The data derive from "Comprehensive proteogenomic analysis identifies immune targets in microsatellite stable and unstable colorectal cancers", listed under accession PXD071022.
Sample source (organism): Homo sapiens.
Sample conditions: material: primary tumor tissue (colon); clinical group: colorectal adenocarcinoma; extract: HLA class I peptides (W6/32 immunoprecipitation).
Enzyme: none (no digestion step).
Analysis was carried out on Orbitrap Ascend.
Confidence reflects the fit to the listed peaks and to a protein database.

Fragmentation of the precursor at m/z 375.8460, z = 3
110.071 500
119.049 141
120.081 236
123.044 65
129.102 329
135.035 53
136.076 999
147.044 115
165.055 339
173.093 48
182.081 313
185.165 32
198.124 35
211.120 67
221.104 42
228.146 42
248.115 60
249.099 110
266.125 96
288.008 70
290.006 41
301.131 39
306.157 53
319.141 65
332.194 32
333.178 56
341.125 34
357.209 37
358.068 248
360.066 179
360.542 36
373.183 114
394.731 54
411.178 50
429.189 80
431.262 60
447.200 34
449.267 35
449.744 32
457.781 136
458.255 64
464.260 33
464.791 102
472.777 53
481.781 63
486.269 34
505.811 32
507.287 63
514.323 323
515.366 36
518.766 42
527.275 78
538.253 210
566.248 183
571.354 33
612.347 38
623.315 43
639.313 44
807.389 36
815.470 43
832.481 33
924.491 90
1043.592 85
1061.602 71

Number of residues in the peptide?
Length: 9 residues.

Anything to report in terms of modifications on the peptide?
None to report.

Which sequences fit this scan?
HQYHLAGHY
Confidence in the match: very high, 99%

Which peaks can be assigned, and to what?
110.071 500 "imm(H)"
119.049 141 "?"
120.081 236 "?"
123.044 65 "?"
129.102 329 "?"
135.035 53 "?"
136.076 999 "imm(Y)"
147.044 115 "?"
165.055 339 "?"
173.093 48 "?"
182.081 313 "y(1)"
185.165 32 "?"
198.124 35 "?"
211.120 67 "?"
221.104 42 "?"
228.146 42 "?"
248.115 60 "b(2)-18"
249.099 110 "b(2)-17"
266.125 96 "b(2)"
288.008 70 "?"
290.006 41 "?"
301.131 39 "y(2)-18"
306.157 53 "?"
319.141 65 "y(2)"
332.194 32 "?"
333.178 56 "?"
341.125 34 "?"
357.209 37 "?"
358.068 248 "?"
360.066 179 "?"
360.542 36 "?"
373.183 114 "?"
394.731 54 "?"
411.178 50 "b(3)-18"
429.189 80 "b(3)"
431.262 60 "?"
447.200 34 "y(4)"
449.267 35 "?"
449.744 32 "?"
457.781 136 "?"
458.255 64 "?"
464.260 33 "?"
464.791 102 "?"
472.777 53 "?"
481.781 63 "?"
486.269 34 "?"
505.811 32 "?"
507.287 63 "?"
514.323 323 "?"
515.366 36 "?"
518.766 42 "?"
527.275 78 "?"
538.253 210 "a(4)"
566.248 183 "b(4)"
571.354 33 "?"
612.347 38 "?"
623.315 43 "?"
639.313 44 "?"
807.389 36 "b(7)"
815.470 43 "?"
832.481 33 "?"
924.491 90 "?"
1043.592 85 "?"
1061.602 71 "?"

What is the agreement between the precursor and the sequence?
Using the theoretical m/z of 375.8457, one obtains an error of +0.9 ppm.

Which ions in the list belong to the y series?
y1, y2 and y4.

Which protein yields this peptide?
Dual oxidase maturation factor 2 (DUOXA2, Q1HG44), residues 171 to 179.